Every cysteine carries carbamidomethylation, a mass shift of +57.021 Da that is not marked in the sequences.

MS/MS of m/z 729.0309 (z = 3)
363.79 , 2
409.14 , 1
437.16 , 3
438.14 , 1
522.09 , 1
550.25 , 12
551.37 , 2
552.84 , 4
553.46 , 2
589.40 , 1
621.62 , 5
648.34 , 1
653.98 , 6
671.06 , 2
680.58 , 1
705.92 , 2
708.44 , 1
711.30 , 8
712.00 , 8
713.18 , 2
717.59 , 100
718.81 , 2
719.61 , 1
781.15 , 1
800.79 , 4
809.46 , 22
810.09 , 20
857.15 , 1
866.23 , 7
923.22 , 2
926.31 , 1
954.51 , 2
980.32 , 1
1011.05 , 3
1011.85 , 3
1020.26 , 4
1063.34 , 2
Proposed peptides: {"EPNNLYNVHSYKHSGLANK": "99%"}
Modified residues: none
Chemical formula: C96H145N29O30
Backbone bonds with an ion: 6 of 18
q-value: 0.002
Measured neutral mass: 2184.071 Da
Order taken from the database: E1-P2, Y6-N7, S10-K19
Assignments:
363.79 , 2 = ?
409.14 , 1 = ?
437.16 , 3 = b4-H2O
438.14 , 1 = b4-H2O isotope
522.09 , 1 = ?
550.25 , 12 = b5-H2O
551.37 , 2 = b5-H2O isotope
552.84 , 4 = y10++
553.46 , 2 = ?
589.40 , 1 = ?
621.62 , 5 = y11++
648.34 , 1 = ?
653.98 , 6 = y17+++
671.06 , 2 = y12++
680.58 , 1 = ?
705.92 , 2 = ?
708.44 , 1 = ?
711.30 , 8 = ?
712.00 , 8 = ?
713.18 , 2 = ?
717.59 , 100 = ?
718.81 , 2 = ?
719.61 , 1 = ?
781.15 , 1 = ?
800.79 , 4 = ?
809.46 , 22 = y14++
810.09 , 20 = ?
857.15 , 1 = ?
866.23 , 7 = y15++
923.22 , 2 = ?
926.31 , 1 = ?
954.51 , 2 = ?
980.32 , 1 = ?
1011.05 , 3 = b18-H2O++
1011.85 , 3 = ?
1020.26 , 4 = ?
1063.34 , 2 = ?

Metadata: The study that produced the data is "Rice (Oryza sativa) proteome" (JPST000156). Sample organism: Oryza sativa. Recorded for this sample: material: undifferentiated cultured cells; extract: tryptic digest. Proteins were proteolysed with trypsin. The spectra were recorded on LTQ Orbitrap. MS2 resolution: low (0.5 m/z tolerance).